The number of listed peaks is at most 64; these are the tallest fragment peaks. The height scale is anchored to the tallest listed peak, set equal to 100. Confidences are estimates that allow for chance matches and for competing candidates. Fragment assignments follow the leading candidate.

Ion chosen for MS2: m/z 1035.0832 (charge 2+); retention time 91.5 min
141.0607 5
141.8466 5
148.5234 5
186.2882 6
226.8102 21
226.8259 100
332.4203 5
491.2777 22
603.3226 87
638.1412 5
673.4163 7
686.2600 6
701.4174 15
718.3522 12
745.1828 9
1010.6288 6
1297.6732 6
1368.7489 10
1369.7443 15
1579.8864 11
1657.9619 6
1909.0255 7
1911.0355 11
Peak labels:
603.32,y5
718.35,y6
1368.75,y12
491.28,b2
701.42,b4
1010.63,b7
673.42,a4
1369.74,y12 M+1
Call: (tmtpro)-GEPIPLVLLDDPSPFR
Match confidence: 0.90
Other candidates: none found
Mods: a TMTpro tag on the N-terminus; Formula: C90[13C]7H154N20[15N]2O27; Calculated mass: 2068.1529 Da; Bond coverage: 5 of 15; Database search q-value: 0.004; Stretches of unproven order: G1-E2, P3-I4, P5-V7, L8-D10, P12-R16

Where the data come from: Protease: trypsin. The instrument in this experiment was Orbitrap Fusion Lumos.